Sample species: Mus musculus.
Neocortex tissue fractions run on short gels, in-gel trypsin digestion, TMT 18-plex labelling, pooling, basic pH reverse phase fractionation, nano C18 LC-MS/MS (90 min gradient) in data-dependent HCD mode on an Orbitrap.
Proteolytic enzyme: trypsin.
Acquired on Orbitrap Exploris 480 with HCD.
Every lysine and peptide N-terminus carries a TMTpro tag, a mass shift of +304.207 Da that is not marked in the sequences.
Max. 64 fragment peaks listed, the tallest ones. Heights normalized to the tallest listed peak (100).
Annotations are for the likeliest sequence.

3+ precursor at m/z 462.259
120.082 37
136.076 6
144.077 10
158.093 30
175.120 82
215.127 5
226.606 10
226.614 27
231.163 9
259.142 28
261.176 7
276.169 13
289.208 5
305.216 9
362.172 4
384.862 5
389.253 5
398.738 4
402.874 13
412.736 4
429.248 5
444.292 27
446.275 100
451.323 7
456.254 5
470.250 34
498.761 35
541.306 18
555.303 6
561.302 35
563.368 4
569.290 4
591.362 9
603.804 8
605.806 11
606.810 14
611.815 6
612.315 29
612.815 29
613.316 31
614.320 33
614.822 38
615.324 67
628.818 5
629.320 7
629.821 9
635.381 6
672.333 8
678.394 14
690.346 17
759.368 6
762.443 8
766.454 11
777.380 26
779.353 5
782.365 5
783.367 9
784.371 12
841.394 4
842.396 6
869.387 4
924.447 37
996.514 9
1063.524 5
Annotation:
* 446.275 = y4
* 175.120 = y1
* 120.082 = immonium F
* 924.447 = y8
* 561.302 = y5
* 498.761 = b6^2+
* 470.250 = b5^2+
* 158.093 = y1-NH3
* 259.142 = y2-NH3
* 777.380 = y7
* 690.346 = y6
* 678.394 = b3-NH3
* 276.169 = y2
* 996.514 = b6
* 591.362 = b2-NH3
* 231.163 = b1^2+
* 305.216 = tag ion
* 672.333 = y6-H2O
* 555.303 = b7^2+
* 759.368 = y7-H2O
* 456.254 = prec-H2O^3+
* 215.127 = y4-NH3^2+
* 429.248 = y4-NH3
* 389.253 = y3
* 412.736 = b4^2+
Call: RFSEDGITR (very strong)
PTMs: only the fixed ones | Theoretical neutral mass: 1383.7431 Da | Intensity explained: 53% | Bond coverage: 8 of 8 | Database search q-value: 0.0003 | Protein's organism: Mus musculus | Precursor neutral mass: 1383.755 Da | Residues the ladder does not order: none